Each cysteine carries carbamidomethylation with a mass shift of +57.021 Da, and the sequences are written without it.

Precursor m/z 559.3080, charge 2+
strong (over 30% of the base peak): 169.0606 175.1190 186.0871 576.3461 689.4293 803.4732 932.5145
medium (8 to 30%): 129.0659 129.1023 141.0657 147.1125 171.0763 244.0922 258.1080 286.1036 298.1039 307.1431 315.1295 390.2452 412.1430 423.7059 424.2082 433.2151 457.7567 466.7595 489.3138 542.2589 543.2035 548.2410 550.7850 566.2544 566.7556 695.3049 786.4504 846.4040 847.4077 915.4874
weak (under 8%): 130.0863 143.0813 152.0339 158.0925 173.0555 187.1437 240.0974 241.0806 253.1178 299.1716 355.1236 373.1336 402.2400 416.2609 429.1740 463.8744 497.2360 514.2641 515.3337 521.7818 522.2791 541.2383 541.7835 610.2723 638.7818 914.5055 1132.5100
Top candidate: GQENISVSKR (0.90)
Precursor mass error: +11.4 ppm
Protein's organism: Mus musculus
Observed mass: 1116.601 Da
Peptide ends: one end was not made by the enzyme
Residues whose order the peaks leave open: G1-Q2, S8-K9
Peak identities:
y1 +R: 175.12
y3 +SK: 390.25
y4 +V: 489.31
y5 +S: 576.35
y6 +I: 689.43
y7 +N: 803.47
y7++: 402.24
y8 +E: 932.51
y8++: 466.76
b2 +GQ: 186.09
b3 +E: 315.13
b4 +N: 429.17
b5 +I: 542.26
y7-NH3: 786.45
y8-H2O: 914.51
y8-NH3: 915.49
y8-H2O++: 457.76
y9-H2O++: 521.78
y9-NH3++: 522.28
b2-NH3: 169.06
b3-NH3: 298.10
b4-NH3: 412.14
a2: 158.09
a5: 514.26
precursor-NH3++: 550.79
internal-QE-H2O: 240.10
internal-EN: 244.09
internal-QE: 258.11

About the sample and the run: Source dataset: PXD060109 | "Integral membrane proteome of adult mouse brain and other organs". The material is from Mus musculus. The protease here was trypsin.